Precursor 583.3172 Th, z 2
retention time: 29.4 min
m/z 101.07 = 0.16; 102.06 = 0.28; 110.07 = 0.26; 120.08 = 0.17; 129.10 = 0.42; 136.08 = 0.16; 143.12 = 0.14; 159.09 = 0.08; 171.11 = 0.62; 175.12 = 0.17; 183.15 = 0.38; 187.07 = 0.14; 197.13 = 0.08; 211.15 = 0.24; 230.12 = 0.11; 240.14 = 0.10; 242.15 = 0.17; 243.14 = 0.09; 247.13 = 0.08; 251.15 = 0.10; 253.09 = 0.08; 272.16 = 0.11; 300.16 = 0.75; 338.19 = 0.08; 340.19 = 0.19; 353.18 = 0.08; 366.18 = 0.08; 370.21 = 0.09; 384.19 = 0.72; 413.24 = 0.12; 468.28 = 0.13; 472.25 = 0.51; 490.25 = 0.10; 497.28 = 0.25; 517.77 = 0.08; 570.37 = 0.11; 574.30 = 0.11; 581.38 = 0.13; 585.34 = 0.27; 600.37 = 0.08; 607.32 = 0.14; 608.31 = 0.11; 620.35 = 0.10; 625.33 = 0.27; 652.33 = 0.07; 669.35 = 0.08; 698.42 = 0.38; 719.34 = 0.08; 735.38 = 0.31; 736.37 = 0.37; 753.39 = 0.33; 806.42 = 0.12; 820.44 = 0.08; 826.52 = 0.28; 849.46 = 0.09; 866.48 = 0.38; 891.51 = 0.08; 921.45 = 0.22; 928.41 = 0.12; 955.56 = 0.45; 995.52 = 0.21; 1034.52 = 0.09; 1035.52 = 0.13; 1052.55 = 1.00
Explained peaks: 247.13 = y(2), 384.19 = y(3), 497.28 = y(4), 625.33 = y(5), 753.39 = y(6), 866.48 = y(7), 995.52 = y(8), 1052.55 = y(9), 171.11 = b(2), 300.16 = b(3), 413.24 = b(4), 1034.52 = b(9), 517.77 = b(9)^2, 366.18 = y(3)-18, 607.32 = y(5)-18, 608.31 = y(5)-17, 735.38 = y(6)-18, 736.37 = y(6)-17, 849.46 = y(7)-17, 1035.52 = y(9)-17, 652.33 = b(6)-17, 143.12 = a(2), 272.16 = a(3), 574.30 = p-18^2, 187.07 = internal GE, 242.15 = internal LQ, 243.14 = internal EL, 251.15 = internal LH, 253.09 = internal HD, 101.07 = imm(Q), 102.06 = imm(E), 110.07 = imm(H)
First choice: IGELQQLHDL
How sure: 99%
Modified residues: none; Monoisotopic mass: 1164.6139 Da; Precursor error: +5.1 ppm; Cleavages seen: 9 of 9; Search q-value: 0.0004; Source protein: Histidine kinase (SAMN02745219_00126, A0A1M6AFG9); Order taken from the database: none

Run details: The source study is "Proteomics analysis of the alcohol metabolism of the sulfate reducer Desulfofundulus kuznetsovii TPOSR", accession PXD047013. Source species: Desulfofundulus sp. TPOSR. Sample details: strain: TPOSR (DSM 110707); genome: GCF_011393055.1; material: cells; time: mid-exponential phase. The proteins had been digested by trypsin. MS instrument: Orbitrap Exploris 480 | fragmentation: HCD.